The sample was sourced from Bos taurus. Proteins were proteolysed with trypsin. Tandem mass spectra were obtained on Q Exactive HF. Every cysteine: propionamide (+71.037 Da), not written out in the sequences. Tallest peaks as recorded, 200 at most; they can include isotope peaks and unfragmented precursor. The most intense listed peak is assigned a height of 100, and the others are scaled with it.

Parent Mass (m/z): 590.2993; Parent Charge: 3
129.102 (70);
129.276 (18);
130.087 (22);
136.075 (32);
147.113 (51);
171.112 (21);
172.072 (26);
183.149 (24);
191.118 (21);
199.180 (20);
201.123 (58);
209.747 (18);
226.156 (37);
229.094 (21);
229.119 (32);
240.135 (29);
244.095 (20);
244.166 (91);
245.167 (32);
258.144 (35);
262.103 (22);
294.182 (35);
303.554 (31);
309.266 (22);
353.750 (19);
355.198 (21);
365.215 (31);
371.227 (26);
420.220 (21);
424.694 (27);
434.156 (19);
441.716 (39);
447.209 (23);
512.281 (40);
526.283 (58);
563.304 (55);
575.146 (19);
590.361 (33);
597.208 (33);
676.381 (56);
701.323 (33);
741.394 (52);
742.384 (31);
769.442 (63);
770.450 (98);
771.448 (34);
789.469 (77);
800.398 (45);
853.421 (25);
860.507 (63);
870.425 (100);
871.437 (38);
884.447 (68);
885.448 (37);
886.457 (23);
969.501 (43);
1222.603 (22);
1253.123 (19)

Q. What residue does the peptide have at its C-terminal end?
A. Lysine, symbol K.

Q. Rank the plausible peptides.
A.
- ATCISPGVVETQFAFK (90%)

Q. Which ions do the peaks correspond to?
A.
m/z 129.102: y1-H2O
m/z 130.087: y1-NH3
m/z 147.113: y1
m/z 294.182: y2
m/z 355.198: int(ISPG)
m/z 365.215: y3
m/z 512.281: y4
m/z 526.283: y9-NH3(2+)
m/z 563.304: y10(2+)
m/z 701.323: b7
m/z 741.394: y6
m/z 800.398: b8
m/z 853.421: y7-NH3
m/z 870.425: y7
m/z 969.501: y8
Further peaks fit a co-eluting peptide: NGGLGHM[Oxidation]NIALLSDLTK, charge 3, m/z 590.65; its peaks: b2 172.072, b3 229.094, y6 676.381, y7 789.469, y8 860.507